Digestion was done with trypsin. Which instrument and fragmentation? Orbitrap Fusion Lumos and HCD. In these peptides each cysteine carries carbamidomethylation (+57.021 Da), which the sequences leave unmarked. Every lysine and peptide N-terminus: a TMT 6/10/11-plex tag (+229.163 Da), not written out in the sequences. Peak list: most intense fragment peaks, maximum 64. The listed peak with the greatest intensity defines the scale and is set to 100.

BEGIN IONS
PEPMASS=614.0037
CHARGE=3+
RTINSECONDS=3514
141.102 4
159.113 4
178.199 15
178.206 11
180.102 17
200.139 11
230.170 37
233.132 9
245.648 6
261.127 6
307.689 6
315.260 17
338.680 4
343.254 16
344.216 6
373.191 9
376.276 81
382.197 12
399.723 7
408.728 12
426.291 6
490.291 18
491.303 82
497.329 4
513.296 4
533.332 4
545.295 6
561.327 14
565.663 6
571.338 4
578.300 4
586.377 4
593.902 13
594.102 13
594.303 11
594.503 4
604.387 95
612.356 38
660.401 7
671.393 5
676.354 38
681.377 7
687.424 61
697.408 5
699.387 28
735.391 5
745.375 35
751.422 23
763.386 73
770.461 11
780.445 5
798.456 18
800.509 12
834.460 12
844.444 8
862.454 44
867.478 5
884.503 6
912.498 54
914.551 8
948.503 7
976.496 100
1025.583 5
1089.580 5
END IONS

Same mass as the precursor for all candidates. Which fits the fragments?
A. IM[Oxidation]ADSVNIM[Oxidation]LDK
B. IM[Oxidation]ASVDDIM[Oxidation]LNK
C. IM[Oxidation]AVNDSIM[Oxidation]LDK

IM[Oxidation]ADSVNIM[Oxidation]LDK, candidate A.

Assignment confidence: very high, 99%
Ion assignments:
230.170: intact tag
233.132: int(IM[Oxidation]-CO)
261.127: int(IM[Oxidation])
315.260: a1
343.254: b1
376.276: y1
426.291: b2-CH4SO
490.291: b2
491.303: y2
497.329: b3-CH4SO
533.332: a3
561.327: b3
586.377: y3-H2O
604.387: y3
612.356: b4-CH4SO
676.354: b4
687.424: y4-CH4SO
699.387: b5-CH4SO
735.391: a5
745.375: b5-H2O
751.422: y4
763.386: b5
798.456: b6-CH4SO
800.509: y5-CH4SO
834.460: a6
844.444: b6-H2O
862.454: b6
912.498: b7-CH4SO
914.551: y6-CH4SO
948.503: a7
976.496: b7
1025.583: b8-CH4SO
1089.580: b8